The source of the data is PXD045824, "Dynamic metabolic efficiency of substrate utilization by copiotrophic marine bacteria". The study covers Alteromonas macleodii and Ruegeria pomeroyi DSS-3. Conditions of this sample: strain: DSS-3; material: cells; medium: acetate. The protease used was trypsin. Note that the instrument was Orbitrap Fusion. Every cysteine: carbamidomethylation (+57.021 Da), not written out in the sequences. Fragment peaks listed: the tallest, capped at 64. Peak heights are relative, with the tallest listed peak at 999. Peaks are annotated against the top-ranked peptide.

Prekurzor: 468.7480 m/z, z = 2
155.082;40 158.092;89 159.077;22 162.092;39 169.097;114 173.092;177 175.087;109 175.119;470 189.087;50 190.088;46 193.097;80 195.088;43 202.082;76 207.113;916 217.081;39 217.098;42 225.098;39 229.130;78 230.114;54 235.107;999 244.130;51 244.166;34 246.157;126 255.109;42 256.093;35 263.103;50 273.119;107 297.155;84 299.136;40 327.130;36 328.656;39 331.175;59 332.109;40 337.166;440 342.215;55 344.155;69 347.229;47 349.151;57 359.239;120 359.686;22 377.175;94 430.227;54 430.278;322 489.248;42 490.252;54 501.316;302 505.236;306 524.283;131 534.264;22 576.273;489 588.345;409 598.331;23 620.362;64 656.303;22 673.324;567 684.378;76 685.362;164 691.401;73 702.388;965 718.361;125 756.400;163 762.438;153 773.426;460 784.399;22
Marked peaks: b_2 (235.107), y_7 (702.388), a_2 (207.113), b_7-H2O (673.324), y_1 (175.119), y_8 (773.426), y_6 (588.345), y_4 (430.278), y_5 (501.316), y_7-NH3 (685.362), y_8-NH3 (756.400), y_2 (246.157), y_3 (359.239), ANS internal (273.119), y_1-NH3 (158.092), y_2-NH3 (229.130), NS internal (202.082), y_7-H2O (684.378), ANSA internal (344.155), b_3 (349.151), y_3-NH3 (342.215), SAA internal (230.114), b_2-H2O (217.098), ANS-H2O internal (255.109), SA internal (159.077)
First choice: YANSAALAR
Reliability: high, 99%
Modified residues: none | Calculated monoisotopic mass: 935.4825 Da | Precursor mass error: -1.1 ppm | Share of listed intensity explained: 66% | Backbone bonds with an ion: 8 of 8 | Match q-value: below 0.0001 | Residues the ladder does not order: none